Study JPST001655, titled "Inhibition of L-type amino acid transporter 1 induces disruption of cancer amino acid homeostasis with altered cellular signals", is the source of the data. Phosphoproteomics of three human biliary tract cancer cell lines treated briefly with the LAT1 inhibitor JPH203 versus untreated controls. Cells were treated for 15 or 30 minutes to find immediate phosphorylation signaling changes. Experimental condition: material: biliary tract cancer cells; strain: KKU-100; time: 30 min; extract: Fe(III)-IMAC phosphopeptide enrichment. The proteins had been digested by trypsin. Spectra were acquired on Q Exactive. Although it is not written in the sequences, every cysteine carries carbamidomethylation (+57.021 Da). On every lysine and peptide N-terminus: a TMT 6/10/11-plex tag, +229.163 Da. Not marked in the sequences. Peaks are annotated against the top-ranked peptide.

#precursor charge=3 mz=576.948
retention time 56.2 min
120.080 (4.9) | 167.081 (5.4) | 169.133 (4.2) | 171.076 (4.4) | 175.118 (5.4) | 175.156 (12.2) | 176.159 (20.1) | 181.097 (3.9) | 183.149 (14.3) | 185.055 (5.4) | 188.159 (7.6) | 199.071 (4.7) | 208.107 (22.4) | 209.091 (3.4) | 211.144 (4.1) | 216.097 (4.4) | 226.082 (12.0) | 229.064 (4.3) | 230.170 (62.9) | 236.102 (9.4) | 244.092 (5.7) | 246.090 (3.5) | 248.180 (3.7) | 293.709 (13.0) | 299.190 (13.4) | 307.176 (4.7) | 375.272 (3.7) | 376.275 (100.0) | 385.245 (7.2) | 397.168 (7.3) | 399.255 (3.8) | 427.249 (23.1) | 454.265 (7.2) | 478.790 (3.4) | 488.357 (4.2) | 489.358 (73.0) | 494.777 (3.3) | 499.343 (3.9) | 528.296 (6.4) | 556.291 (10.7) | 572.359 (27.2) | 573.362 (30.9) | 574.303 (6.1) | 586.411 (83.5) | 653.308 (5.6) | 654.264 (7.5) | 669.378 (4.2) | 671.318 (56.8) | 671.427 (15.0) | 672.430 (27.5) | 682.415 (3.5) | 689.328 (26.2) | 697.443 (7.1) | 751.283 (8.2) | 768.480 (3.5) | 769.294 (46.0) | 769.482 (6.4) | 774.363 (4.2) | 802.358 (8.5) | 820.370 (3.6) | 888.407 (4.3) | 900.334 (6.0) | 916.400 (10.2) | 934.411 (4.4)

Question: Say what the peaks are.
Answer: 376.275: y1 +K, 489.358: y2 +L, 586.411: y3 +P, 293.709: y3^2+, 397.168: b1 +S(ph), 654.264: b3 +QE, 769.294: b4 +D, 900.334: b5 +M, 697.443: y4-H2O, 427.249: b2-H3PO4, 556.291: b3-H3PO4, 671.318: b4-H3PO4, 751.283: b4-H2O, 802.358: b5-H3PO4, 916.400: b6-H3PO4, 183.149: internal PL-CO, 211.144: internal PL, 216.097: internal NE-CO, 226.082: internal NE-H2O, 244.092: internal NE, 246.090: internal MN, 230.170: tag ion

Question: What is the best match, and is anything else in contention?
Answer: S(ph)QEDMNEPLK [99%]